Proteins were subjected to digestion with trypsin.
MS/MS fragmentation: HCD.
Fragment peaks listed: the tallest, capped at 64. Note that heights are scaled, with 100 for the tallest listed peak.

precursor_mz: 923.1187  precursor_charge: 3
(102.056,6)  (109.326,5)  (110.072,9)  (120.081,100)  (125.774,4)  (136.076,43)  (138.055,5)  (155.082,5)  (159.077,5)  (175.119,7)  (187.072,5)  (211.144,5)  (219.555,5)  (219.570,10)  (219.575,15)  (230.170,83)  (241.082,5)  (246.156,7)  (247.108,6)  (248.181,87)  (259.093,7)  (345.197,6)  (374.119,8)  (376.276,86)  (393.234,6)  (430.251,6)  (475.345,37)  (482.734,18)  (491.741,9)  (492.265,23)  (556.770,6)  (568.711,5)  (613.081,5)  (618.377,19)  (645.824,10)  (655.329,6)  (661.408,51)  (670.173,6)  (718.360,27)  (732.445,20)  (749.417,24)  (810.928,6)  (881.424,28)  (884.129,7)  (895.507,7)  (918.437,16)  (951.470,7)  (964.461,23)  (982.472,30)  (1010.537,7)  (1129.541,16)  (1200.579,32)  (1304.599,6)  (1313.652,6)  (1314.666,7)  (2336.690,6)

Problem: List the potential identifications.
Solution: (tmt)-DFPEYTFAIADEEDYAGEVK(tmt) [secure, 99%]

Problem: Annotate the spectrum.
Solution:
m/z 102.056: immonium E
m/z 120.081: immonium F
m/z 136.076: immonium Y
m/z 159.077: internal AD-CO
m/z 187.072: internal AD
m/z 230.170: tag ion
m/z 241.082: internal EE-H2O
m/z 259.093: internal EE
m/z 345.197: b_1
m/z 374.119: internal DEE
m/z 376.276: y_1
m/z 475.345: y_2
m/z 492.265: b_2
m/z 661.408: y_4
m/z 718.360: b_4
m/z 732.445: y_5
m/z 881.424: b_5
m/z 895.507: y_6
m/z 964.461: b_6-H2O
m/z 982.472: b_6
m/z 1010.537: y_7
m/z 1129.541: b_7
m/z 1200.579: b_8
m/z 1313.652: b_9
m/z 1314.666: b_9 isotope

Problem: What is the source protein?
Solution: Protein disulfide-isomerase A4 (PDIA4, P13667), residues 444 to 463.